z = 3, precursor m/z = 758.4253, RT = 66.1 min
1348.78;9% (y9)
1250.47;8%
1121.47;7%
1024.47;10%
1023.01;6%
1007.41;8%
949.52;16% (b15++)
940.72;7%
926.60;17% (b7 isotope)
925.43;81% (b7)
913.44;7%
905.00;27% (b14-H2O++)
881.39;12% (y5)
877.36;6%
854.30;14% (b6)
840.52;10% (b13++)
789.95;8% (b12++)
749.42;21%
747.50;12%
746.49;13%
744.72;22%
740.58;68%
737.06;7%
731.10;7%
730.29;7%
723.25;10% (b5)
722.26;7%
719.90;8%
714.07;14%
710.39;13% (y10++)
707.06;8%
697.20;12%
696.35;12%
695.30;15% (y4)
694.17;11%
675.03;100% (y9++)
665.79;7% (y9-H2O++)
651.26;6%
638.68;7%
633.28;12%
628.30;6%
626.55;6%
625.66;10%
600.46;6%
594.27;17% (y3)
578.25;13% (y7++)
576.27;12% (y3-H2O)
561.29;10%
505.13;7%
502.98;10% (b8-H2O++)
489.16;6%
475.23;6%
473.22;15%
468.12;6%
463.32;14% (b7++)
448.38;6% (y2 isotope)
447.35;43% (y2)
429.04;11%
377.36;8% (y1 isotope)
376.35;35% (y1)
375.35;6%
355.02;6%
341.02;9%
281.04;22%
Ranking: {"[+229.1629]-VSPPLMAPPC[+57.0215]IWTFAK[+229.1629]": "99%"}
Mods: a TMT 6/10/11-plex tag on the N-terminus, carbamidomethylation on C10 and a TMT 6/10/11-plex tag on K16
Monoisotopic mass: 2272.2518 Da
Error: +1.0 ppm
Explained intensity: 53%
Backbone bonds with an ion: 9 of 15
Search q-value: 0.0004
Source protein: Protein TMED8 (TMED8, Q6PL24)
Position in protein: 152-167
Order taken from the database: V1-L5, C10-I11

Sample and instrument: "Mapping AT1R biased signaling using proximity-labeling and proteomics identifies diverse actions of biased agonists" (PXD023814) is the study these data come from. The sample is from Homo sapiens. Doxycycline-induced AT1R-APEX cells, biotin-phenol/H2O2 labeling, TCA precipitation, streptavidin enrichment, LysC/trypsin on-bead digestion, SL-TMT labeling and pooling, Sep-Pak C18; Orbitrap Fusion / Fusion Lumos LC-MS/MS. Sample conditions: material: cells (streptavidin-enriched proximity-labeled proteins); genotype: doxycycline-inducible AT1R-APEX overexpression; extract: biotin-streptavidin enrichment; method: TMT multiplexed labeling, Orbitrap. Digestion protease: trypsin. Fragmented by CID. Expect fragment mass errors of up to 0.5 m/z.